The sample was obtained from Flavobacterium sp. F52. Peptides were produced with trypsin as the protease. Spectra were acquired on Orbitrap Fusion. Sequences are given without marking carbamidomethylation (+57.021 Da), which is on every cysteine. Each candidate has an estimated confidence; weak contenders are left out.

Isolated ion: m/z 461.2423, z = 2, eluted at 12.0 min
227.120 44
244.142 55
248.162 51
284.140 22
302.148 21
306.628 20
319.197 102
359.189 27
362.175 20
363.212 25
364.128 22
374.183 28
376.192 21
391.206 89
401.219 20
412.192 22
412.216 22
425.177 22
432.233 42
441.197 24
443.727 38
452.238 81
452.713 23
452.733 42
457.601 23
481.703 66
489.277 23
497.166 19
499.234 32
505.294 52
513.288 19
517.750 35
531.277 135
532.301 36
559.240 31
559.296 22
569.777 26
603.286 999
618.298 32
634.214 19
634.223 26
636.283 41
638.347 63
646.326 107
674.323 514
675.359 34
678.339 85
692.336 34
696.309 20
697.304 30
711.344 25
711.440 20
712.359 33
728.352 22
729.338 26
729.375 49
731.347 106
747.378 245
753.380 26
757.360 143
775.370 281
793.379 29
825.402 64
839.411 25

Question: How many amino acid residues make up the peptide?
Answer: Length: 8 residues.

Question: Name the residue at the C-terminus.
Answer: It is lysine (K).

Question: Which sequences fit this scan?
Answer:
  SRFPDATK	very high, 98%

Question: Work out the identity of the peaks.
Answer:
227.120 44 ?
244.142 55 b2
248.162 51 y2
284.140 22 ?
302.148 21 b5 2+
306.628 20 ?
319.197 102 y3
359.189 27 ?
362.175 20 ?
363.212 25 a3
364.128 22 ?
374.183 28 b3-NH3
376.192 21 ?
391.206 89 b3
401.219 20 ?
412.192 22 ?
412.216 22 ?
425.177 22 ?
432.233 42 ?
441.197 24 ?
443.727 38 ?
452.238 81 precursor-H2O 2+
452.713 23 ?
452.733 42 precursor-NH3 2+
457.601 23 ?
481.703 66 ?
489.277 23 ?
497.166 19 ?
499.234 32 ?
505.294 52 ?
513.288 19 ?
517.750 35 ?
531.277 135 y5
532.301 36 ?
559.240 31 ?
559.296 22 ?
569.777 26 ?
603.286 999 b5
618.298 32 ?
634.214 19 ?
634.223 26 ?
636.283 41 ?
638.347 63 ?
646.326 107 a6
674.323 514 b6
675.359 34 ?
678.339 85 y6
692.336 34 ?
696.309 20 ?
697.304 30 ?
711.344 25 ?
711.440 20 ?
712.359 33 ?
728.352 22 ?
729.338 26 ?
729.375 49 ?
731.347 106 ?
747.378 245 a7
753.380 26 ?
757.360 143 b7-H2O
775.370 281 b7
793.379 29 ?
825.402 64 ?
839.411 25 ?

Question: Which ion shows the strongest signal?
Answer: That's b5 at m/z 603.286, in other words the first 5 residues (SRFPD), charge 1+.

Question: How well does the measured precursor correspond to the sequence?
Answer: -1.7 ppm, based on a calculated m/z of 461.2431.

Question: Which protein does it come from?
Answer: Alpha-xylosidase (yicI_1, A0AAC9D1D9, Flavobacterium anhuiense), residues 390 to 397.

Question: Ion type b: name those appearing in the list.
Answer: b2, b3, b5, b6 and b7.